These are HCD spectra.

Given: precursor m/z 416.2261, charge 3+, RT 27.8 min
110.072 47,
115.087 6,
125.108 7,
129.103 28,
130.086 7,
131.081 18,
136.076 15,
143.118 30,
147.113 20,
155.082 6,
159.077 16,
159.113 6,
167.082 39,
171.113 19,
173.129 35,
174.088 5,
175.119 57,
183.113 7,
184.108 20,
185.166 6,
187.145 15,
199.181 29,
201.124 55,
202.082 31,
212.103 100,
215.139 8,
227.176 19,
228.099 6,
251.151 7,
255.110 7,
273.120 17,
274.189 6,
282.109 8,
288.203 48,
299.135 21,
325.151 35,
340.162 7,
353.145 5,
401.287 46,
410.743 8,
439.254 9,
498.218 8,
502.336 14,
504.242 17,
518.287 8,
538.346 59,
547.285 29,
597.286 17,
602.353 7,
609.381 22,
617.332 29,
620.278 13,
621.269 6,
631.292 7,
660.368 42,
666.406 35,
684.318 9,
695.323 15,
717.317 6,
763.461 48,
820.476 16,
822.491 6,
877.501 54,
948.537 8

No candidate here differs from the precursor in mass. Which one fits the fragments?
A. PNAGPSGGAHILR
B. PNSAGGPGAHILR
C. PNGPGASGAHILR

Option B, PNSAGGPGAHILR.

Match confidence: 99%
Marked peaks: 212.103 is b2+, 538.346 is y4+, 175.119 is y1+, 877.501 is y9+, 763.461 is y7+, 288.203 is y2+, 110.072 is imm H, 401.287 is y3+, 666.406 is y6+, 202.082 is internal NS, 199.181 is internal IL-CO, 609.381 is y5+, 299.135 is b3+, 184.108 is a2+, 227.176 is internal IL, 131.081 is internal SA-CO, 273.120 is internal NSA, 820.476 is y8+, 159.077 is internal SA, 620.278 is b8-H2O+, 439.254 is y9++, 410.743 is y8++, 948.537 is y10+, 518.287 is y11++, 282.109 is b3-NH3+, 255.110 is internal NSA-H2O, 251.151 is internal HI, 621.269 is b8-NH3+, 155.082 is internal GP, 353.145 is b4-NH3+, 174.088 is internal NS-CO